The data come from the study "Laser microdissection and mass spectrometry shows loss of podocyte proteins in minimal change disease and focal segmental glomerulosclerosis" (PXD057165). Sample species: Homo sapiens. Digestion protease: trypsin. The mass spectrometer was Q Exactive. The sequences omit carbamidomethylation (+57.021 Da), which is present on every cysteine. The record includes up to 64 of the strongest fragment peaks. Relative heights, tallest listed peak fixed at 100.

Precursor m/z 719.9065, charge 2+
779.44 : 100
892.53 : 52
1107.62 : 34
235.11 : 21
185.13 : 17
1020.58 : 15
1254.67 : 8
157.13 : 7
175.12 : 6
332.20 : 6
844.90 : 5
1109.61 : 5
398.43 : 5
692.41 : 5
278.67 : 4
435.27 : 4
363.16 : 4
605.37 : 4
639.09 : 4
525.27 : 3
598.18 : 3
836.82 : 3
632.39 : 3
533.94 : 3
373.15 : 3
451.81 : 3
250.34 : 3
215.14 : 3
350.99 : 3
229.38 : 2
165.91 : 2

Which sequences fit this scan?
{"ALFSQISSAVFLR": 0.99}

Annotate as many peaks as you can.
175.12 y1 +R, 435.27 y3 +FL, 605.37 y5 +AV, 692.41 y6 +S, 779.44 y7 +S, 892.53 y8 +I, 1020.58 y9 +Q, 1107.62 y10 +S, 1254.67 y11 +F, 185.13 b2 +AL, 332.20 b3 +F, 157.13 a2, 235.11 internal FS, 363.16 internal FSQ

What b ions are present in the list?
b2 and b3.

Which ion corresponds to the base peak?
Peak at m/z 779.44, assigned y7: the last 7 residues (SSAVFLR), charge 1+.

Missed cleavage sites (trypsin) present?
Count: 0.